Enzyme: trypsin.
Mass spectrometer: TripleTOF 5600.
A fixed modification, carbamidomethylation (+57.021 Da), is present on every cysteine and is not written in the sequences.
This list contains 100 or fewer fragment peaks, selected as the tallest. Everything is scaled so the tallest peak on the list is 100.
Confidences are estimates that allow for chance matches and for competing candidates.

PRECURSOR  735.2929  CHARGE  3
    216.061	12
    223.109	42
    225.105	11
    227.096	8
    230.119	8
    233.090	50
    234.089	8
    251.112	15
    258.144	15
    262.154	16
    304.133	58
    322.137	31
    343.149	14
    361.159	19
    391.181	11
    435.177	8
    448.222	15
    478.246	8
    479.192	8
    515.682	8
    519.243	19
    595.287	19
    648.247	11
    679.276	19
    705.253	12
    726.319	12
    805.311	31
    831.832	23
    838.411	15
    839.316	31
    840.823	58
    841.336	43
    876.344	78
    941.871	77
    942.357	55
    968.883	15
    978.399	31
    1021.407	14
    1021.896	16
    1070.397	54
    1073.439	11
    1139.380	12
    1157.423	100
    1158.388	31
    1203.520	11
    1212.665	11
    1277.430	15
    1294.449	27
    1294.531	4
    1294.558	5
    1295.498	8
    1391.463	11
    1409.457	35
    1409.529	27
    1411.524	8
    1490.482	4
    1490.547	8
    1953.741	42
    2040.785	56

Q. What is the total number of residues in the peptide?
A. 19 residues in total.

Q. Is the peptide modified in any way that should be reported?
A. No, nothing to report.

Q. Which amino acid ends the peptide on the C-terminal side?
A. Arginine, written R.

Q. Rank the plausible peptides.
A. YSAMAASLDHSCACCQESR
Chance of being right: 0.99

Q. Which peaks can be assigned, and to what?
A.
mz,ion
262.15,y2
519.24,y4
679.28,y5
839.32,y6
1070.40,y8
1157.42,y9
1294.45,y10
705.25,y11²⁺
805.31,y13²⁺
840.82,y14²⁺
876.34,y15²⁺
941.87,y16²⁺
1953.74,y17
2040.79,y18
322.14,b3
1294.53,b12
1139.38,y9-H2O
1277.43,y10-NH3
1391.46,y11-H2O
831.83,y14-H2O²⁺
968.88,y17-NH3²⁺
233.09,b2-H2O
304.13,b3-H2O
435.18,b4-H2O
223.11,a2

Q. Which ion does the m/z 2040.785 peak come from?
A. m/z 2040.785: y18, the last 18 residues (SAMAASLDHSCACCQESR), charge 1+.

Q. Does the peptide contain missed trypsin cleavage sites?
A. No, none.

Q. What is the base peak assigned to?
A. You are looking at y9 at m/z 1157.423, which corresponds to the last 9 residues (SCACCQESR), charge 1+.

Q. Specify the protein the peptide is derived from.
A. Mucin 2, oligomeric mucus/gel-forming (A0A8C7LUF7), residues 2958 to 2976 (not unique: other genes encoding it, 4).